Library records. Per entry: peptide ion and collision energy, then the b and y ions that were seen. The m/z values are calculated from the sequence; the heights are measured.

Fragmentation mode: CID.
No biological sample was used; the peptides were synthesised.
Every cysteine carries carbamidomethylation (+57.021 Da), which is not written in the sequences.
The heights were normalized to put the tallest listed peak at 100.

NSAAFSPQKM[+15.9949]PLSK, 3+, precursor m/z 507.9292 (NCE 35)
174.12 4 y3 2+
202.08 14 b2
273.12 11 b3
344.16 5 b4
424.24 2 y7 2+
444.28 3 y4
472.77 15 y8 2+
491.22 4 b5
516.28 7 y9 2+
588.28 1 b11 2+
589.82 42 y10 2+
591.32 8 y5
625.33 93 y11 2+
660.85 100 y12 2+
688.34 2 b13 2+
704.37 11 y13 2+

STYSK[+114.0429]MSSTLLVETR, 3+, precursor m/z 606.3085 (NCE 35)
175.12 1 y1
189.09 2 b2
276.17 14 y2
309.18 4 y5 2+
352.15 2 b3
365.73 3 y6 2+
405.21 40 y3
406.68 6 b6 2+
416.25 3 y7 2+
439.18 3 b4
450.20 13 b7 2+
459.77 17 y8 2+
503.28 5 y9 2+
504.28 100 y4
544.24 12 b9 2+
568.80 18 y10 2+
600.78 2 b10 2+
617.36 77 y5
657.32 55 b11 2+
681.32 8 b5
689.87 9 y11 2+
706.86 23 b12 2+
730.45 18 y6
733.39 11 y12 2+
771.38 17 b13 2+
812.36 10 b6
814.92 36 y13 2+
821.90 6 b14 2+
831.49 4 y7
899.39 13 b7
918.53 22 y8
986.42 2 b8
1087.47 4 b9
1200.56 5 b10
1313.64 1 b11

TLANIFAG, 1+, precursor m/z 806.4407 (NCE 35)
294.14 6 y3
400.22 15 b4
407.23 4 y4
513.30 92 b5
521.27 8 y5
592.31 11 y6
660.37 91 b6
731.41 100 b7

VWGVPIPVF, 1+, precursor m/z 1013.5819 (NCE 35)
343.18 5 b3
362.21 45 y3
442.24 9 b4
539.30 4 b5
572.34 100 y5
652.38 86 b6
671.41 4 y6
728.43 11 y7
749.43 6 b7
848.50 48 b8
914.51 2 y8

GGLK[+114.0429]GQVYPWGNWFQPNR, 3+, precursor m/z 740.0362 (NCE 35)
257.64 1 y4 2+
289.16 1 y2
328.18 2 b6 2+
331.17 2 y5 2+
386.21 42 y3
424.21 2 y6 2+
459.25 7 b8 2+
470.27 12 b4
481.24 2 y7 2+
507.77 2 b9 2+
509.75 4 y8 2+
514.27 25 y4
527.29 7 b5
600.81 8 b10 2+
602.79 3 y9 2+
629.32 10 b11 2+
651.31 73 y10 2+
655.35 8 b6
661.34 40 y5
686.34 9 b12 2+
732.84 20 y11 2+
754.42 35 b7
779.38 12 b13 2+
782.38 6 y12 2+
846.41 1 y13 2+
847.42 13 y6
852.92 11 b14 2+
874.92 19 y14 2+
917.48 100 b8
961.46 8 y7
965.47 2 b16 2+
995.99 24 y15 2+
1014.54 8 b9
1018.49 13 y8
1022.49 4 b17 2+
1052.53 1 y16 2+
1200.62 4 b10
1204.56 1 y9
1257.64 3 b11
1301.62 11 y10
1371.68 1 b12

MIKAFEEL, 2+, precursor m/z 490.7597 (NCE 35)
245.13 35 b2
261.14 8 y2
360.69 4 b6 2+
368.70 4 y6 2+
373.23 5 b3
390.19 34 y3
425.24 73 y7 2+
444.26 6 b4
537.26 2 y4
591.33 13 b5
608.29 12 y5
720.37 28 b6
736.39 100 y6
849.42 81 b7

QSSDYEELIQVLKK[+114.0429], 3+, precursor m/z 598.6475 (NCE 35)
195.13 3 y2 2+
216.10 3 b2
251.67 2 y3 2+
261.16 43 y1
301.21 7 y4 2+
365.23 22 y5 2+
389.25 73 y2
418.16 2 b4
421.78 38 y6 2+
478.32 21 y7 2+
502.33 97 y3
542.84 35 y8 2+
581.22 51 b5
601.40 16 y4
607.36 21 y9 2+
688.89 58 y10 2+
710.26 10 b6
729.46 100 y5
746.41 20 y11 2+
767.39 18 b13 2+
789.92 38 y12 2+
833.44 13 y13 2+
839.31 18 b7
842.55 16 y6
952.39 32 b8
955.63 4 y7
1065.47 5 b9
1193.53 4 b10
1292.60 3 b11
1405.68 5 b12